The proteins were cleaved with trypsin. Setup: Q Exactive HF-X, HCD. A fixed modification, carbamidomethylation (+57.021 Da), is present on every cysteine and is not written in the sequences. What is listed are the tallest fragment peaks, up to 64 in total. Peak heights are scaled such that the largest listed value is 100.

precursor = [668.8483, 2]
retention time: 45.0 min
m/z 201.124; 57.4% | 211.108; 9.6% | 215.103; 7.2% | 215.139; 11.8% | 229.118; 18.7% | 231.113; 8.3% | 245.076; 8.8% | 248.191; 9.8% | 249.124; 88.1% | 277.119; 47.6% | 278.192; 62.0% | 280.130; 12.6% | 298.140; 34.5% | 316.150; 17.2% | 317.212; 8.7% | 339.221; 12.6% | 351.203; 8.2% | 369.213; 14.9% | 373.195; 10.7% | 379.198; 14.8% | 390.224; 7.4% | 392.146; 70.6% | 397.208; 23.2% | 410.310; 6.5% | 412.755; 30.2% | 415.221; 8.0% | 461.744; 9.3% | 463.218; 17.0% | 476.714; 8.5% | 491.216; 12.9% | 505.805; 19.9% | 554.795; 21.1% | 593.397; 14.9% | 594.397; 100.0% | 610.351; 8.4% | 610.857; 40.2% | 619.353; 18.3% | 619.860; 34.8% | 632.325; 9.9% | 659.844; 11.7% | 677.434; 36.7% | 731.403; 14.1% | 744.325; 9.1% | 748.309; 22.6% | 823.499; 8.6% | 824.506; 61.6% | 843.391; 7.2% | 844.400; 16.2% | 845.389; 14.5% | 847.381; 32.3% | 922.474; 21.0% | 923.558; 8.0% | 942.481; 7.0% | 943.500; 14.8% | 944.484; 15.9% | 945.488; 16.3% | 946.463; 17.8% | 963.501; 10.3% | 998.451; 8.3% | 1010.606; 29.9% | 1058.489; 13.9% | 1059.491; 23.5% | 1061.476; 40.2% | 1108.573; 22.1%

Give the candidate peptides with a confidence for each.
EVSVFT(+79.97)PSK(+4.03)PR(+6.02) [near certain, 99%]

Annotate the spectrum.
201.12 a2 | 211.11 b2-H2O | 229.12 b2 | 278.19 y2 | 298.14 b3-H2O | 316.15 b3 | 317.21 internal PSK(+4.03) | 339.22 y6-H3PO4++ | 379.20 y6-H2O++ | 397.21 b4-H2O | 410.31 y3 | 412.76 y7-H3PO4++ | 415.22 b4 | 461.74 y7++ | 505.81 y9-H3PO4++ | 554.80 y9++ | 594.40 y5 | 619.86 precursor-H3PO4++ | 659.84 precursor-H2O++ | 677.43 y6-H3PO4 | 824.51 y7-H3PO4 | 922.47 y7 | 923.56 y8-H3PO4 | 1010.61 y9-H3PO4 | 1059.49 b9 | 1108.57 y9